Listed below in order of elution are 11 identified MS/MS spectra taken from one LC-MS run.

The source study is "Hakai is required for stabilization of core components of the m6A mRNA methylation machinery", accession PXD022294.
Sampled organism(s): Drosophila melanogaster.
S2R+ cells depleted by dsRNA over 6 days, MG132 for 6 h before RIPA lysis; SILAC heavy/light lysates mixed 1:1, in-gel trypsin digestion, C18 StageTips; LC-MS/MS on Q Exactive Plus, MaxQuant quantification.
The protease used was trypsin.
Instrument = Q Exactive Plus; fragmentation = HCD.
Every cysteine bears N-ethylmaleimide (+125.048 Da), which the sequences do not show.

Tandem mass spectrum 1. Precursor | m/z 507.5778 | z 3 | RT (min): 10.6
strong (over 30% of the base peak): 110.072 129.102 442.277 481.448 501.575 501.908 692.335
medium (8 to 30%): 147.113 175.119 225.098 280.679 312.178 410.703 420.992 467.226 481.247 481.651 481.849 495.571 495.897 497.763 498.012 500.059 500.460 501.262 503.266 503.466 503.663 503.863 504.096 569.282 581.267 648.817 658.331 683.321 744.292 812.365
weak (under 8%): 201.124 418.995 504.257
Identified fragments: y1 +R = 175.119; y2 +H = 312.178; y4 +QE = 569.282; y5 +N = 683.321; y6 +E = 812.365; y10²⁺ = 648.817; y11²⁺ +S = 692.335; b2 +HS = 225.098; b4 +LE = 467.226; b5 +N = 581.267; b7-H2O²⁺ = 410.703; prec-H2O³⁺ = 501.575; prec-NH3³⁺ = 501.908; internal SL = 201.124; immonium H = 110.072
Ranking:
- HSLENKENQEHR (0.99)
Measured neutral mass: 1519.712 Da | Residues whose order the peaks leave open: L3-E4, Q9-E10

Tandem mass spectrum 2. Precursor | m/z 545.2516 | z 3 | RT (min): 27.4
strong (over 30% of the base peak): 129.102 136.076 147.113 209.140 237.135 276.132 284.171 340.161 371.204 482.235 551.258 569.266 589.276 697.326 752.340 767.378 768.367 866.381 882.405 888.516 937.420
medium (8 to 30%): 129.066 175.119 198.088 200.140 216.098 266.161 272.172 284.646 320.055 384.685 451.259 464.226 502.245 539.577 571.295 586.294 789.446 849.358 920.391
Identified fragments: y1 +K = 147.113; y2 +H = 284.171; y3 +S = 371.204; y4 +M = 502.245; y5 +S = 589.276; y6 +Y = 752.340; y7 +N = 866.381; y8 +A = 937.420; b2 +HV = 237.135; b5 +SSA = 482.235; b6 +S = 569.266; b7 +Q = 697.326; b8 +A = 768.367; b8²⁺ = 384.685; b9 +N = 882.405; y1-H2O = 129.102; y2-H2O = 266.161; y7-NH3 = 849.358; y8-NH3 = 920.391; b5-H2O = 464.226; b6-H2O = 551.258; b6-H2O²⁺ = 276.132; b7-H2O²⁺ = 340.161; a2 = 209.140; prec-NH3³⁺ = 539.577; internal SQ-H2O = 198.088; internal SQ = 216.098; immonium Y = 136.076
Ranking:
- HVSSASQANYSMSHK (0.99)
Measured neutral mass: 1632.733 Da | Residues whose order the peaks leave open: H1-V2, S3-A5

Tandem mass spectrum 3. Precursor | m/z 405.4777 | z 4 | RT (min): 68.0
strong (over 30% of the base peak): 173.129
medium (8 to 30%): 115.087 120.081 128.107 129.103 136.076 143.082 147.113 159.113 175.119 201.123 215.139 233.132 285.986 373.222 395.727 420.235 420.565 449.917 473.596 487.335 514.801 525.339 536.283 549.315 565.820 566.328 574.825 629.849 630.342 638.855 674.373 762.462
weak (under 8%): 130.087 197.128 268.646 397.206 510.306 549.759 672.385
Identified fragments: y1 +R = 175.119; y4 +AIK = 487.335; y6 +FQ = 762.462; y8²⁺ +EK = 510.306; y9²⁺ +E = 574.825; y10²⁺ +Q = 638.855; y11²⁺ +A = 674.373; y11³⁺ = 449.917; y12³⁺ +A = 473.596; b2 +TV = 201.123; y6-NH3²⁺ = 373.222; y9-H2O²⁺ = 565.820; y10-H2O²⁺ = 629.849; y10-NH3²⁺ = 630.342; a2 = 173.129; internal AA-CO = 115.087; internal AA = 143.082; immonium F = 120.081
Ranking:
- TVAAQEEKFQAIKR (0.99)
Measured neutral mass: 1617.882 Da | Residues whose order the peaks leave open: T1-V2, E7-K8, F9-Q10, A11-K13

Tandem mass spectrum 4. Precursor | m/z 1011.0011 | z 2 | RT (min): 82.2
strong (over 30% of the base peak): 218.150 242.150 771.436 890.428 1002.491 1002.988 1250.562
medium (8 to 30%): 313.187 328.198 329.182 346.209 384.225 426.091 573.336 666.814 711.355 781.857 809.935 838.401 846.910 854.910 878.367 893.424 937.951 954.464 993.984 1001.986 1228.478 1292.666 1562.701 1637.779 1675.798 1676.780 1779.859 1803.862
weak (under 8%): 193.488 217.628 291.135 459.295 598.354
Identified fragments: y2 +AK = 218.150; y3 +Q = 346.209; y4 +L = 459.295; y5 +N = 573.336; y7 +PT = 771.436; y11 = 1292.666; y12²⁺ +E = 711.355; y14 +SE = 1637.779; y15²⁺ +A = 854.910; y16 +A = 1779.859; y16²⁺ = 890.428; y17²⁺ +Q = 954.464; b2 +LQ = 242.150; b3 +A = 313.187; b4 +A = 384.225; b11 = 1250.562; b14 +PTN = 1562.701; b14²⁺ = 781.857; b15 +L = 1675.798; b15²⁺ = 838.401; b16 +Q = 1803.862; b17²⁺ +A = 937.951; y3-H2O = 328.198; y3-NH3 = 329.182; b16-H2O²⁺ = 893.424; prec-H2O²⁺ = 1001.986; prec-NH3²⁺ = 1002.491; prec-NH3²⁺ M+1 = 1002.988
Ranking:
- LQAASEESYRDPTNLQAK (0.99)
Measured neutral mass: 2019.988 Da | Residues whose order the peaks leave open: S5-E6, S8-D11, P12-T13

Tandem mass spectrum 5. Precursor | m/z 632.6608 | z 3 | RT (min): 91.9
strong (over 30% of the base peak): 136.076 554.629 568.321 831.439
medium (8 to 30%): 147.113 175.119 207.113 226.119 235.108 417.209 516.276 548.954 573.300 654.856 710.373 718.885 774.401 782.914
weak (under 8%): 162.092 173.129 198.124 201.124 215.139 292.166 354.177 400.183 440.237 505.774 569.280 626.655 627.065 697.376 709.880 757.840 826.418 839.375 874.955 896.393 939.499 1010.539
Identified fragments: y1 +R = 175.119; y3 +HQ = 440.237; y4 +E = 569.280; y5 +K = 697.376; y6 +E = 826.418; y7 +L = 939.499; y8 +A = 1010.539; y8²⁺ = 505.774; y11²⁺ +AQV = 654.856; y12²⁺ +Q = 718.885; y13²⁺ +Q = 782.914; y14²⁺ +P = 831.439; y14³⁺ = 554.629; y15²⁺ +S = 874.955; b2 +FS = 235.108; y12-H2O²⁺ = 709.880; y12-NH3²⁺ = 710.373; y13-NH3²⁺ = 774.401; a2 = 207.113; prec-H2O³⁺ = 626.655; internal PQQ = 354.177
Ranking:
- FSPQQAQVALEKEHQR (0.99)
Measured neutral mass: 1894.961 Da | Residues whose order the peaks leave open: A6-V8, H14-Q15

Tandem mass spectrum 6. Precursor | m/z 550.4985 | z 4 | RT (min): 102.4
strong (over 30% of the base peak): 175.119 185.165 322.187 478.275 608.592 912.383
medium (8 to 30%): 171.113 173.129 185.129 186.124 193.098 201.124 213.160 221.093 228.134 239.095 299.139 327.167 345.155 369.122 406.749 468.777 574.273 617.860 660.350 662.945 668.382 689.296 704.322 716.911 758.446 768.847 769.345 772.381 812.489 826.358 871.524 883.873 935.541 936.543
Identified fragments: y1 +R = 175.119; y2 +F = 322.187; y4 +HD = 574.273; y5 +D = 689.296; y5²⁺ = 345.155; y11²⁺ = 704.322; y12²⁺ +E = 768.847; y13²⁺ +D = 826.358; y14²⁺ +D = 883.873; y15²⁺ +G = 912.383; y15³⁺ = 608.592; y16³⁺ +Y = 662.945; b2 +VI = 213.160; a2 = 185.165; internal YG-CO = 193.098; internal YG = 221.093; y12²⁺ M+1 = 769.345
Ranking:
- VIYGDDENGRIYDDHDFR (0.99)
Measured neutral mass: 2197.965 Da | Residues whose order the peaks leave open: V1-I2, N8-D13, H15-D16

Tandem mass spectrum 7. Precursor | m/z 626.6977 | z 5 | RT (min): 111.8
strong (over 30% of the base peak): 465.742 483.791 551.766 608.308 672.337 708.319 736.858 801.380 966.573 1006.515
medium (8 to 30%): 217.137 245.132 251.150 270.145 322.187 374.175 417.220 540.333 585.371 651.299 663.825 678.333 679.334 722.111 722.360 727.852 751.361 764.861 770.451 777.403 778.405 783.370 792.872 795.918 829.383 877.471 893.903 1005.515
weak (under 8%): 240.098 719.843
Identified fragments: y3 +NQR = 417.220; y7²⁺ = 465.742; y9²⁺ +GD = 551.766; y10²⁺ +L = 608.308; y11²⁺ +Q = 672.337; y12²⁺ +E = 736.858; y13²⁺ +E = 801.380; b2 +LH = 251.150; b3 +A = 322.187; b13²⁺ = 708.319; b14²⁺ +L = 764.861; b15²⁺ +E = 829.383; b16²⁺ +E = 893.903; y11-NH3²⁺ = 663.825; y12-H2O²⁺ = 727.852; y13-NH3²⁺ = 792.872
Ranking:
- LHAEAEQEGHAQNLEEQLGDLREDNQR (0.90)
Measured neutral mass: 3128.452 Da | Residues whose order the peaks leave open: L1-H2, E4-N13, G19-D20, L21-D24, N25-R27

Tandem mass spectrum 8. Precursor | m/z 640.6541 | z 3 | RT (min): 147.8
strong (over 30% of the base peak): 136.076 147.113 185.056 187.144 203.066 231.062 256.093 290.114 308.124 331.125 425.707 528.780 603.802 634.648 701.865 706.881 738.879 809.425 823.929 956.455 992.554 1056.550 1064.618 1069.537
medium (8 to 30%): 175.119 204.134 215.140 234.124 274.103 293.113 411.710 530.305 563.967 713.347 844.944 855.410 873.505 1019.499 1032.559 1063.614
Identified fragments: y1 +K = 147.113; y2 +G = 204.134; y10 = 1056.550; y10²⁺ = 528.780; y14²⁺ = 738.879; y16²⁺ +GI = 823.929; b2 +DS = 203.066; b3 +A = 274.103; b4 +G = 331.125; y10-CH4SO = 992.554; y14-CH4SO²⁺ = 706.881; b2-H2O = 185.056; b3-H2O = 256.093; prec-H2O³⁺ = 634.648; internal GSY-H2O = 290.114; internal GSY = 308.124; immonium Y = 136.076
Ranking:
- DSAGIGSYLPSHM(ox)SLLAGK (0.90)
Measured neutral mass: 1918.940 Da | Residues whose order the peaks leave open: D1-S2, G6-L9, P10-A17

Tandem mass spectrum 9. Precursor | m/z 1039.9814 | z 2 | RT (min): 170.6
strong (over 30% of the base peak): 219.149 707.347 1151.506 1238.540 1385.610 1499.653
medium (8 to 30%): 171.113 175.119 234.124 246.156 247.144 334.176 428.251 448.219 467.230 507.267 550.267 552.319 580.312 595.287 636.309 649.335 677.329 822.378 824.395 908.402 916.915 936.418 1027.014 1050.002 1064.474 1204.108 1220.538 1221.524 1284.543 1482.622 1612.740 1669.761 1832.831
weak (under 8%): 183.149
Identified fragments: y1 +R = 175.119; y2 +A = 246.156; y4 +NF = 507.267; y5 +E = 636.309; y6 +A = 707.347; y7 +D = 822.378; y8 +N = 936.418; y9 +Q = 1064.474; y10 +S = 1151.506; y11 +S = 1238.540; y12 +F = 1385.610; y13 +N = 1499.653; y14 +L = 1612.740; y15 +G = 1669.761; y16 +Y = 1832.831; y16²⁺ = 916.915; b2 +FV = 247.144; b4 +YG = 467.230; b5 +L = 580.312; y11-H2O = 1220.538; y11-NH3 = 1221.524; y13-NH3 = 1482.622; y16-NH3²⁺ = 908.402; b6-NH3 = 677.329; b7-NH3 = 824.395; a2 = 219.149; a5 = 552.319; internal GL = 171.113; internal YGL = 334.176; internal YGLN = 448.219
Ranking:
- FVYGLNFSSQNDAENFAR (0.99)
Measured neutral mass: 2077.948 Da | Residues whose order the peaks leave open: F1-V2, N15-F16

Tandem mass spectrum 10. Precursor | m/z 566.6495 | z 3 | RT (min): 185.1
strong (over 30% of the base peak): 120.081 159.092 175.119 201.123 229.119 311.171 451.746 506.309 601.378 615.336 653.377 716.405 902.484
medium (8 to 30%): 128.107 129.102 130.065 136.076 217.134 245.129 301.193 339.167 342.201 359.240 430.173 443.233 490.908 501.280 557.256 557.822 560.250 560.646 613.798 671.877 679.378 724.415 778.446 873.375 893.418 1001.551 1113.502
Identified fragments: y1 +R = 175.119; y5 = 601.378; y5²⁺ = 301.193; y6 +D = 716.405; y7 +W = 902.484; y7²⁺ = 451.746; y8 +V = 1001.551; y8²⁺ = 501.280; y9²⁺ +L = 557.822; y10²⁺ +D = 615.336; y11²⁺ +I = 671.877; y7-NH3²⁺ = 443.233; b4-NH3 = 339.167; b7-H2O = 679.378; b8-H2O = 778.446; prec-H2O³⁺ = 560.646; internal ID-CO = 201.123; internal ID = 229.119; internal LID = 342.201; immonium W = 159.092
Ranking:
- QGGLIDLVWDGQLKR (0.99)
Measured neutral mass: 1696.927 Da | Residues whose order the peaks leave open: Q1-L4, G11-K14

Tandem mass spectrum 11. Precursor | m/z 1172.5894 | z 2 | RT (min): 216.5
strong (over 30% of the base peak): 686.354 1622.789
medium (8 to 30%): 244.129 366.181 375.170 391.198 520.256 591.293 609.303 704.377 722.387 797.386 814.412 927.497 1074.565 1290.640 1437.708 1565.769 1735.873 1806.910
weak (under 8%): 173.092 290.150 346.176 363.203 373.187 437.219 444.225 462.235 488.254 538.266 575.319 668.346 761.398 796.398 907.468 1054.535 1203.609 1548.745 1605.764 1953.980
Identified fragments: y2 +CK = 375.170; y3 +I = 488.254; y5 +PT = 686.354; y6 +Q = 814.412; y7 +L = 927.497; y8 +F = 1074.565; y9 +E = 1203.609; y10 +S = 1290.640; y11 +F = 1437.708; y12 +Q = 1565.769; y13 +G = 1622.789; y14 +L = 1735.873; y15 +A = 1806.910; y16 +F = 1953.980; b2 +TA = 173.092; b3 +A = 244.129; b4 +F = 391.198; b5 +F = 538.266; b6 +A = 609.303; b7 +L = 722.387; b9 +GQ = 907.468; b10 +F = 1054.535; y5-H2O = 668.346; y6-H2O = 796.398; y6-NH3 = 797.386; y12-NH3 = 1548.745; y13-NH3 = 1605.764; b4-H2O = 373.187; b5-H2O = 520.256; b6-H2O = 591.293; b7-H2O = 704.377; b8-H2O = 761.398; a4 = 363.203; internal AAF = 290.150; internal AFF = 366.181; internal AAFF = 437.219
Ranking:
- TAAFFALGQFSEFLQPTICK (0.99)
Measured neutral mass: 2343.164 Da | Residues whose order the peaks leave open: T1-A2, P16-T17, C19-K20